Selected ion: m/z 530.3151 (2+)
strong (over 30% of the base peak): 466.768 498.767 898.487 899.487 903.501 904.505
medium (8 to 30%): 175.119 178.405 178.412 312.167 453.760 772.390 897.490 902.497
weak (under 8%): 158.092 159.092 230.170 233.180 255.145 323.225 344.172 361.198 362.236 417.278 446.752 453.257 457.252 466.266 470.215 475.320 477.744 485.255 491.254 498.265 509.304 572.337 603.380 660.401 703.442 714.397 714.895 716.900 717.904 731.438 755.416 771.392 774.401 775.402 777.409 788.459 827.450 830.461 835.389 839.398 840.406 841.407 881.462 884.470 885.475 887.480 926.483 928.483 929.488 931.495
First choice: [TMTpro]-GLQGAGPR, 0.90
Modifications: a TMTpro tag on the N-terminus; Precursor mass error: -0.1 ppm; Share of listed intensity explained: 10%; Taxon: Homo sapiens
Fragment ions:
| m/z | ion |
|---|---|
| 158.092 | y1-NH3+ |
| 175.119 | y1+ |
| 255.145 | y2-NH3+ |
| 312.167 | y3-NH3+ |
| 362.236 | b1+ |
| 457.252 | y5+ |
| 475.320 | b2+ |
| 603.380 | b3+ |
| 660.401 | b4+ |
| 703.442 | a5+ |
| 731.438 | b5+ |
| 788.459 | b6+ |

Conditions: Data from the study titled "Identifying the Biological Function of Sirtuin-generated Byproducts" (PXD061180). Source organism: Homo sapiens. Cleavage enzyme: trypsin. Instrument: Orbitrap Fusion Lumos, HCD.